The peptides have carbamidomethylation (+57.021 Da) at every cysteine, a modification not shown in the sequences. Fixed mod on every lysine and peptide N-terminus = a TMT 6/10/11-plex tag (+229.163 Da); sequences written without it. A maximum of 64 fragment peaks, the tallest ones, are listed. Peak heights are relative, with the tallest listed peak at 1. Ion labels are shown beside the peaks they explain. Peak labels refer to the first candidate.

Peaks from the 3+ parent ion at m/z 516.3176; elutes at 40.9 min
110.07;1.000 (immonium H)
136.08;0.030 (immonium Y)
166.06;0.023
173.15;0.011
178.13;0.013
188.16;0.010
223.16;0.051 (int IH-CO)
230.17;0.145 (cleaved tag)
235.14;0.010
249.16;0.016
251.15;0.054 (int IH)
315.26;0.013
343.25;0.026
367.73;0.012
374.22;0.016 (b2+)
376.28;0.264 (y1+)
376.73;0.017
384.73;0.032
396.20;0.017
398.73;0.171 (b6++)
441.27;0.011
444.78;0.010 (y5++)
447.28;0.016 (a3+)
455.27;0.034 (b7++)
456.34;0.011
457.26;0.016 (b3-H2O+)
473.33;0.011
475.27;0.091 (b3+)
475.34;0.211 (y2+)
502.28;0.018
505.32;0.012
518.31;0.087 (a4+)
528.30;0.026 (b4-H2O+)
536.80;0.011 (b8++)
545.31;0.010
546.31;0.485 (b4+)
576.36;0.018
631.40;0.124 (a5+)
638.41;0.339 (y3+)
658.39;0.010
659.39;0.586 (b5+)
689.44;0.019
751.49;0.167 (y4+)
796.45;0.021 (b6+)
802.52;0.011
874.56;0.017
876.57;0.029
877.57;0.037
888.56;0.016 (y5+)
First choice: GSTAIHLYVK
Assignment confidence: 99%
Modified residues: only the fixed ones
Elemental formula: C66[13C]8H121N15[15N]2O18
Theoretical neutral mass: 1545.9285 Da
Bonds covered: 8 of 9
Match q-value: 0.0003
Protein's organism: Rattus norvegicus

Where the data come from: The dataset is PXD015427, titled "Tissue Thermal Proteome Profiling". Species: Rattus norvegicus. The peptides come from proteins digested with trypsin. Instrument and fragmentation method: Q Exactive, HCD.